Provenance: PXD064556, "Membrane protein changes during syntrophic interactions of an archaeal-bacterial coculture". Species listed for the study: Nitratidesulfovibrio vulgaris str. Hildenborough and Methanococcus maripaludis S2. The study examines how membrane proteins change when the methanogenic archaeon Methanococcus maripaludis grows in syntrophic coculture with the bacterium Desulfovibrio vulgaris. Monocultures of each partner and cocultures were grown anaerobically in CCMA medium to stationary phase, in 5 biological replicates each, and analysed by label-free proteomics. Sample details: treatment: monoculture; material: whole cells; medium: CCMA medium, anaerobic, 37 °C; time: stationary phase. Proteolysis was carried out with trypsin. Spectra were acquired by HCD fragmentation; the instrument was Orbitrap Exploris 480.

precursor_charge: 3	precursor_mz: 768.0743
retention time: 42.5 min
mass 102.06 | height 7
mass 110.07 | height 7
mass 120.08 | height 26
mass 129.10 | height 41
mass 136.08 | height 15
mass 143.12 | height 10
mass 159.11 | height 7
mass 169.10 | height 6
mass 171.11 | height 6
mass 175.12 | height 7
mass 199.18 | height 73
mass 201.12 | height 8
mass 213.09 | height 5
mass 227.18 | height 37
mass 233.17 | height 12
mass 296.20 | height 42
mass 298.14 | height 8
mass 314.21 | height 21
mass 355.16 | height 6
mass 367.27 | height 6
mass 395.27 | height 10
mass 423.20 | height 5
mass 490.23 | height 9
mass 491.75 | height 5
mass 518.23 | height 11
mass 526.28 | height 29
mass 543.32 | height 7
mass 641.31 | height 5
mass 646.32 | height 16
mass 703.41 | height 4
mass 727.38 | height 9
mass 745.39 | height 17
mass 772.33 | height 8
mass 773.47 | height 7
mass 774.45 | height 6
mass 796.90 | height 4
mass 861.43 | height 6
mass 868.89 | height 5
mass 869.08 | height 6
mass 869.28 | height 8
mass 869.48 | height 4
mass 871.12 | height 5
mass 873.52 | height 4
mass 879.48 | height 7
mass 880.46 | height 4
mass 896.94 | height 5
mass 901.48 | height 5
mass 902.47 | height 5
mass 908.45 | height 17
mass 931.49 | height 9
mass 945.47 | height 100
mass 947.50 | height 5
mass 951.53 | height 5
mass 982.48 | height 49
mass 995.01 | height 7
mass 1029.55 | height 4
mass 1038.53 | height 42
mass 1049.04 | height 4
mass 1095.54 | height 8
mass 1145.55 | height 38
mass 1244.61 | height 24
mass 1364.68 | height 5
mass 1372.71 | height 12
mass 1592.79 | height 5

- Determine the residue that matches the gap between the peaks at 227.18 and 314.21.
  Difference 87.03, in line with serine (S) (residue mass 87.03).

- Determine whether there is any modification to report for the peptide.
  No modification to report.

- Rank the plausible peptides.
  1. LISVPAEGYKVYPIMDFGFR [99%]

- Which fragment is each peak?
  102.06 -> Imm-E, 120.08 -> Imm-F, 136.08 -> Imm-Y, 169.10 -> internal PA, 175.12 -> y1, 199.18 -> a2, 201.12 -> internal IS, 227.18 -> b2, 296.20 -> b3-H2O, 298.14 -> internal PAE, 314.21 -> b3, 355.16 -> internal PAEG, 395.27 -> b4-H2O, 491.75 -> y8²⁺, 518.23 -> internal PAEGY, 526.28 -> y4, 641.31 -> y5, 646.32 -> internal PAEGYK, 796.90 -> y13²⁺, 861.43 -> y14²⁺, 880.46 -> b16-NH3²⁺, 896.94 -> y15²⁺, 945.47 -> y16²⁺, 982.48 -> y8, 995.01 -> y17²⁺, 1038.53 -> y18²⁺, 1145.55 -> y9, 1244.61 -> y10, 1372.71 -> y11, 1592.79 -> y13